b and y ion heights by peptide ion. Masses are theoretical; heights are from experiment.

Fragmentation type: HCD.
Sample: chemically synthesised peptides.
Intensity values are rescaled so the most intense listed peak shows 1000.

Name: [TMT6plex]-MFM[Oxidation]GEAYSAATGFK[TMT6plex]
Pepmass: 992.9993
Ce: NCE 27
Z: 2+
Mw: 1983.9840
MZ I Ion
361.211 800 b1
376.276 1000 y1
508.279 450 b2
523.344 200 y2
580.366 570 y3
655.315 220 b3
681.413 460 y4
712.336 60 b4
752.450 330 y5
812.898 40 y13²⁺
823.488 260 y6
841.379 250 b5
910.520 440 y7
912.416 220 b6
1073.583 250 y8
1075.479 160 b7
1144.620 280 y9
1162.511 70 b8
1233.548 60 b9
1273.663 30 y10
1304.585 60 b10
1330.684 140 y11
1405.633 70 b11
1462.654 40 b12
1477.719 50 y12
1609.723 40 b13
1624.788 50 y13

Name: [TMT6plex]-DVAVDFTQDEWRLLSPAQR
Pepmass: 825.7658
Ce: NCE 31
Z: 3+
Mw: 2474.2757
MZ I Ion
175.119 400 y1
563.828 600 y9²⁺
628.349 600 y10²⁺
729.398 800 b5
784.468 200 y7
873.950 1000 y14²⁺
959.499 200 b14²⁺
1003.015 200 b15²⁺
1016.516 200 y17²⁺
1066.050 400 y18²⁺
1151.089 400 b18²⁺
1220.600 400 b9

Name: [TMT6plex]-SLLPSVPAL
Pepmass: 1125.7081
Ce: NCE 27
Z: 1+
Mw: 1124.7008
MZ I Ion
300.192 100 y3
317.202 20 b1
430.286 130 b2
543.370 750 b3
583.345 120 y6
640.423 20 b4
696.429 30 y7
727.455 180 b5
826.524 1000 b6
994.613 60 b8

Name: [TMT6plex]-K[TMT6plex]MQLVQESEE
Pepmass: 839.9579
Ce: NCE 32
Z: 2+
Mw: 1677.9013
MZ I Ion
148.060 80 y1
277.103 30 y2
364.135 50 y3
493.178 20 y4
529.843 790 b5²⁺
587.428 180 b1
593.873 1000 b6²⁺
621.236 30 y5
658.394 830 b7²⁺
701.910 440 b8²⁺
718.469 80 b2
766.431 250 b9²⁺
846.527 250 b3
959.611 260 b4
1058.680 270 b5
1186.738 90 b6

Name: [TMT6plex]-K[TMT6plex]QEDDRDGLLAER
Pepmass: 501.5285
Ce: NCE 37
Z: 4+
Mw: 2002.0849
MZ I Ion
175.119 440 y1
244.645 20 y4²⁺
294.218 60 b1²⁺
304.162 40 y2
358.247 40 b2²⁺
375.199 190 y3
410.900 50 b6³⁺
422.768 90 b3²⁺
449.242 140 b7³⁺
465.262 330 y8²⁺
468.249 50 b8³⁺
480.282 950 b4²⁺
488.283 250 y4
505.944 80 b9³⁺
522.775 1000 y9²⁺
537.795 230 b5²⁺
543.638 130 b10³⁺
567.318 140 b11³⁺
580.289 50 y10²⁺
610.332 230 b12³⁺
644.810 20 y11²⁺
658.388 190 y6
708.839 40 y12²⁺
758.412 50 b9²⁺
773.415 120 y7
814.954 30 b10²⁺
850.473 20 b11²⁺

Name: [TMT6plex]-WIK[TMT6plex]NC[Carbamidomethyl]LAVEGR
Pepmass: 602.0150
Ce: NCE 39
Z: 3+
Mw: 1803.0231
MZ I Ion
175.119 304 y1
232.140 1000 y2
361.183 87 y3
416.250 348 b1
443.799 217 b3²⁺
460.251 87 y4
500.821 174 b4²⁺
529.334 130 b2
531.289 217 y5
580.836 522 b5²⁺
637.378 478 b6²⁺
638.356 304 y9²⁺
644.373 130 y6
672.897 783 b7²⁺
694.898 348 y10²⁺
722.431 261 b8²⁺
786.952 304 b9²⁺
804.403 87 y7
815.463 174 b10²⁺
918.446 87 y8

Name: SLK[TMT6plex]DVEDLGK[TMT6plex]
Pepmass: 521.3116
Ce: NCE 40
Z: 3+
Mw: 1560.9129
MZ I Ion
201.123 200 b2
273.694 10 y3²⁺
279.694 30 b3²⁺
337.208 50 b4²⁺
376.276 290 y1
433.297 1000 y2
546.381 350 y3
558.381 220 b3
661.408 310 y4
673.408 610 b4
681.406 40 y8²⁺
790.451 270 y5
889.519 30 y6
901.519 40 b6
1004.546 10 y7
1016.546 50 b7

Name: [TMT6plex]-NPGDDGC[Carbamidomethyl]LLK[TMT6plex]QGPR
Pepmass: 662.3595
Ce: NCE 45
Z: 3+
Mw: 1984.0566
MZ I Ion
175.119 340 y1
229.130 30 y4²⁺
272.172 140 y2
329.193 190 y3
344.213 1000 b1
441.266 40 b2
457.252 170 y4
464.301 50 y6²⁺
498.287 110 b3
613.314 230 b4
629.369 230 y9²⁺
686.882 70 y10²⁺
728.341 200 b5
764.913 40 b10²⁺
785.363 170 b6
814.510 120 y5
821.433 160 y13²⁺
927.594 90 y6
945.393 180 b7
1040.678 40 y7
1058.477 80 b8
1171.562 60 b9
1257.730 80 y9
1372.757 50 y10

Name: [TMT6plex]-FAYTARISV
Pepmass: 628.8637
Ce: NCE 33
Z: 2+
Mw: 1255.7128
MZ I Ion
205.118 333 y2
377.239 667 b1
448.276 333 b2
470.266 1000 b6²⁺
611.339 333 b3
712.387 333 b4
880.489 667 y8